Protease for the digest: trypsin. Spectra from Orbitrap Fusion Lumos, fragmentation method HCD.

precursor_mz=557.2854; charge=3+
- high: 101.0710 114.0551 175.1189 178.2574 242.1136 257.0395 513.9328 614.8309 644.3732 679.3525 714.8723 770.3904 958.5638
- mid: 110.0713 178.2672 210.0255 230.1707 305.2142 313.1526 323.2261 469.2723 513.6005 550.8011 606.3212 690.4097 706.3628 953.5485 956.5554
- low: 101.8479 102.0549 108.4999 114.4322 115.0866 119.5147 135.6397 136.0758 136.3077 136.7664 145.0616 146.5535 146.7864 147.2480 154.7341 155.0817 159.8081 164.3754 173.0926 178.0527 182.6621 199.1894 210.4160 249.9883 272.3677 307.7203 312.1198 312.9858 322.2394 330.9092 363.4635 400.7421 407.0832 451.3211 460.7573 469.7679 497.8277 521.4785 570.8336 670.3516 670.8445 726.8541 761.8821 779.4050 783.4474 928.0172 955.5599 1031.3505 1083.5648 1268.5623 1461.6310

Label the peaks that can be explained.
175.1189: y1
644.3732: y6
400.7421: y7^2
469.2723: y8^2
550.8011: y9^2
614.8309: y11^2
679.3525: y12^2
714.8723: y13^2
114.0551: b1
242.1136: b2
313.1526: b3
783.4474: y7-NH3
460.7573: y8-NH3^2
1083.5648: y9-NH3
606.3212: y11-NH3^2
670.3516: y12-H2O^2
670.8445: y12-NH3^2
706.3628: y13-NH3^2
770.3904: y14-NH3^2
155.0817: AT-H2O internal
173.0926: AT internal
101.0710: immonium Q
102.0549: immonium E
110.0713: immonium H
136.0758: immonium Y

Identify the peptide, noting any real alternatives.
[Acetyl]-AQAEGAYHRPLATSR (prob. 0.99)

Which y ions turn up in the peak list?
y1, y6, y7, y8, y9, y11, y12 and y13.

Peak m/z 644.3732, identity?
m/z 644.3732 is y6: the last 6 residues (PLATSR), charge 1+.

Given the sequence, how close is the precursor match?
The m/z calculates to 557.2850, so the error is +0.7 ppm.